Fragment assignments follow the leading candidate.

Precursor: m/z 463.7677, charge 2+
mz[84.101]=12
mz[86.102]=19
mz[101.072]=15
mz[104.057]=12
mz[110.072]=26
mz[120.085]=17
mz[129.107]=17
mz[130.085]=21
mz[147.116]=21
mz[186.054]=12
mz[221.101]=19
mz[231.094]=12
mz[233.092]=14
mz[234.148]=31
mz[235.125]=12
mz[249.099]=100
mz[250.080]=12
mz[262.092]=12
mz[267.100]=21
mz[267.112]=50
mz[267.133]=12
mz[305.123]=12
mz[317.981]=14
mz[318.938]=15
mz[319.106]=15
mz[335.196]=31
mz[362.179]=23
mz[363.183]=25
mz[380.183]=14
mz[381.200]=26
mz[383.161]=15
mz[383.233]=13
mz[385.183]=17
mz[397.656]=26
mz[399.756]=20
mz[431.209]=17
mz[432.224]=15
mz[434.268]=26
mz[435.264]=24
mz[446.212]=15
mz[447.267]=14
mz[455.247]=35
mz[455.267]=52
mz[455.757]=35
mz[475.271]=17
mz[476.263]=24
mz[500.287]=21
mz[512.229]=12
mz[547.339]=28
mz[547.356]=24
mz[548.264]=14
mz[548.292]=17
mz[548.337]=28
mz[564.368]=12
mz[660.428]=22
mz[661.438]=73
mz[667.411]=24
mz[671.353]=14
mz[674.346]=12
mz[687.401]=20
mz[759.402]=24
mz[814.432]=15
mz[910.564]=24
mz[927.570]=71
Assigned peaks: 147.116 y1; 234.148 y2; 335.196 y3; 434.268 y4; 547.356 y5; 660.428 y6; 267.112 b2; 130.085 y1-NH3; 249.099 b2-H2O; 475.271 b4-H2O; 455.267 parent-NH3++; 110.072 H immonium
Best candidate: EHIIVTSK, 0.99
Modifications: none
Protein: Bifunctional DNA-directed RNA polymerase subunit beta-beta' (rpoBC, O25806)
Taxon: Helicobacter pylori
Precursor neutral mass: 925.521 Da
Stretches of unproven order: E1-H2

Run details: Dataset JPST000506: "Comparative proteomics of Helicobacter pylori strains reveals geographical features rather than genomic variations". Sample details: organism: Helicobacter pylori. Digest: trypsin.